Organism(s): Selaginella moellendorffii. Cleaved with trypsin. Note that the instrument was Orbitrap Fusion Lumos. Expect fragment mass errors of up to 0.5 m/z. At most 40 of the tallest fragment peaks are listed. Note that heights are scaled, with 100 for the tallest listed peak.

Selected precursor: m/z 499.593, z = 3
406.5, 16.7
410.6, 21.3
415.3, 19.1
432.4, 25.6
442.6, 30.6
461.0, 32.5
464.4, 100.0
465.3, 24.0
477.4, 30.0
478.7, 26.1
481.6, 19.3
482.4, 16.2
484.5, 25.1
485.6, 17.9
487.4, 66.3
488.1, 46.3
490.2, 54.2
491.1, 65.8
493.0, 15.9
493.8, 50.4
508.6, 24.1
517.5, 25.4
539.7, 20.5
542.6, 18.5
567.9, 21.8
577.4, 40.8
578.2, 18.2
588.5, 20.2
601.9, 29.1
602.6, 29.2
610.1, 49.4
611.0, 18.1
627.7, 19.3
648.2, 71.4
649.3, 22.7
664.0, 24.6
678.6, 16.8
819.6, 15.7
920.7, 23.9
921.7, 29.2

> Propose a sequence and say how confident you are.
YIHLYETITSEK, probability 0.99

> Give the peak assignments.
{"b6^2": 410.6, "b7^2": 461.0, "y4": 464.4, "y4 M+1": 465.3, "precursor-H2O^3": 493.8, "b8-H2O^2": 508.6, "b8^2": 517.5, "y9^2": 542.6, "b9^2": 567.9, "y5": 577.4, "y5 M+1": 578.2, "y6": 678.6, "b6": 819.6, "b7": 920.7}

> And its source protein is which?
Phosphoribosylaminoimidazole-succinocarboxamide synthase, chloroplastic (SELMODRAFT_135614, D8TAJ7), residues 331 to 342 (shared; other genes: 1).

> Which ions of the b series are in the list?
b6, b7, b8 and b9.

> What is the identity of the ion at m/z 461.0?
The peak at m/z 461.0 comes from b7^2, that is, the first 7 residues (YIHLYET), charge 2+.

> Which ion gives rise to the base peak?
That peak, m/z 464.4, is y4: the last 4 residues (TSEK), charge 1+.